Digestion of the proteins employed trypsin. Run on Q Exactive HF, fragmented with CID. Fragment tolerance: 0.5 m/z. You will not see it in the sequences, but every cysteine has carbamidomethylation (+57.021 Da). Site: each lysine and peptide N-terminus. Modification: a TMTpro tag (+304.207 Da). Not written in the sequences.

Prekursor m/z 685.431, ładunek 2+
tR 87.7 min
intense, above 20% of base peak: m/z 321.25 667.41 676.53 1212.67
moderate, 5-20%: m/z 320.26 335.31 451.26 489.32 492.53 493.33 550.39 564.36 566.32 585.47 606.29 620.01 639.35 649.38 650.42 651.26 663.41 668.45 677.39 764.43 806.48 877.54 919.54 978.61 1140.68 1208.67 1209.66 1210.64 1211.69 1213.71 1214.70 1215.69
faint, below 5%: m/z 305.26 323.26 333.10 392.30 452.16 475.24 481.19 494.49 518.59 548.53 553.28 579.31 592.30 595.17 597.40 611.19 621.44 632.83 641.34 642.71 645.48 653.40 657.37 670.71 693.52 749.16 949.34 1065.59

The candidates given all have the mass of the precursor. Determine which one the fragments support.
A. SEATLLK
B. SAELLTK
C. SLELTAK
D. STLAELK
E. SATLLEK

D (STLAELK).

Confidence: 99%
Fragment annotation:
676.53 → parent-H2O++
451.26 → y1+
806.48 → b5+
493.33 → b2+
564.36 → y2+
606.29 → b3+
764.43 → y4+
978.61 → y6+
919.54 → b6+
649.38 → a4+
877.54 → y5+
452.16 → y1+ iso1
392.30 → b1+
475.24 → b2-H2O+
693.52 → y3+
494.49 → b2+ iso1